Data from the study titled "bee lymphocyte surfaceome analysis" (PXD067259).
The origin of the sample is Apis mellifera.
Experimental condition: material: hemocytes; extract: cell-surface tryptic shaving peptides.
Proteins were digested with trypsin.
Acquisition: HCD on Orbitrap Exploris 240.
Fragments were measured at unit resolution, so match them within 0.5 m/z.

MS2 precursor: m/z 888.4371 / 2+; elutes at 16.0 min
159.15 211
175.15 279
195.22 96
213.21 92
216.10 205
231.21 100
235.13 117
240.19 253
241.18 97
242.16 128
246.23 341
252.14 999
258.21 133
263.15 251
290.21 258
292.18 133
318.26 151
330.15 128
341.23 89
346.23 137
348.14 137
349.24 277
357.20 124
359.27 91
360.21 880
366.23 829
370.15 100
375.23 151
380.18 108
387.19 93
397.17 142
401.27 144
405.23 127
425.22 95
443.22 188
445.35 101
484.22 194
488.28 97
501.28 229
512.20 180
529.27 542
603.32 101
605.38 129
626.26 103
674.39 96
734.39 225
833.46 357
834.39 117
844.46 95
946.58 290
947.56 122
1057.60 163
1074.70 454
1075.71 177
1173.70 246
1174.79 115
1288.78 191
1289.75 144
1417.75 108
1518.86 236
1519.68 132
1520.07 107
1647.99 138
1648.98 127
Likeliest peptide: KETEDVQIVETEEAR
Est. probability: 99%
Elemental formula: C73H122N20O31
Theoretical neutral mass: 1774.8585 Da
Mass error: +0.7 ppm
Share of listed intensity explained: 40%
Bonds covered: 13 of 14
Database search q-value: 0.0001
Protein's organism: Apis mellifera
Observed mass: 1774.860 Da
Fragment assignments:
m/z 175.15: y_1
m/z 240.19: b_2-H2O
m/z 246.23: y_2
m/z 258.21: b_2
m/z 341.23: b_3-H2O
m/z 357.20: y_3-H2O
m/z 359.27: b_3
m/z 375.23: y_3
m/z 488.28: b_4
m/z 603.32: b_5
m/z 605.38: y_5
m/z 674.39: a_6
m/z 734.39: y_6
m/z 833.46: y_7
m/z 834.39: y_7 M+1
m/z 946.58: y_8
m/z 947.56: y_8 M+1
m/z 1057.60: y_9-NH3
m/z 1074.70: y_9
m/z 1075.71: y_9 M+1
m/z 1173.70: y_10
m/z 1174.79: y_10 M+1
m/z 1288.78: y_11
m/z 1289.75: y_11 M+1
m/z 1417.75: y_12
m/z 1518.86: y_13
m/z 1519.68: y_13 M+1
m/z 1647.99: y_14
m/z 1648.98: y_14 M+1